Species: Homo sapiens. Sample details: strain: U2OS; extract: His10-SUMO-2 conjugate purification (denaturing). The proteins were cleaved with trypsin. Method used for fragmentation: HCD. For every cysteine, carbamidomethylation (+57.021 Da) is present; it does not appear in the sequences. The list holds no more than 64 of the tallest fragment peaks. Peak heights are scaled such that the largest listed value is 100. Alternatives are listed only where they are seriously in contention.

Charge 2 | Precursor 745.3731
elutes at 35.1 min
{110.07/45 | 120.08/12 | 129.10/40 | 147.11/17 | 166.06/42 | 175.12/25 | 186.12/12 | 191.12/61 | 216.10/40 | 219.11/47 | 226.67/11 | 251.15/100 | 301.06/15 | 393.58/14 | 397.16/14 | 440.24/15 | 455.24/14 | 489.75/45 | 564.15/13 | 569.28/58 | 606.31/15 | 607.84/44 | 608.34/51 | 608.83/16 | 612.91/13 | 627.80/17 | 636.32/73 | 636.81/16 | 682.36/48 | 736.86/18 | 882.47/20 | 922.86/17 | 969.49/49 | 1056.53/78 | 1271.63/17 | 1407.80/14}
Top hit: AFSQSSSLIEHQR, leaning, 80%; alternatively AFSQSSSLIQHER, doubtful, 5%
The evidence is split between these peptides.
Measured neutral mass: 1488.732 Da
Fragment assignments, taking the likeliest candidate: {"175.12": "y1", "440.24": "y3", "569.28": "y4", "682.36": "y5", "882.47": "y7", "969.49": "y8", "1056.53": "y9", "1271.63": "y11", "636.32": "y11²⁺", "219.11": "b2", "627.80": "y11-NH3²⁺", "191.12": "a2", "736.86": "parent-NH3²⁺", "216.10": "internal SQ", "110.07": "imm H", "120.08": "imm F"}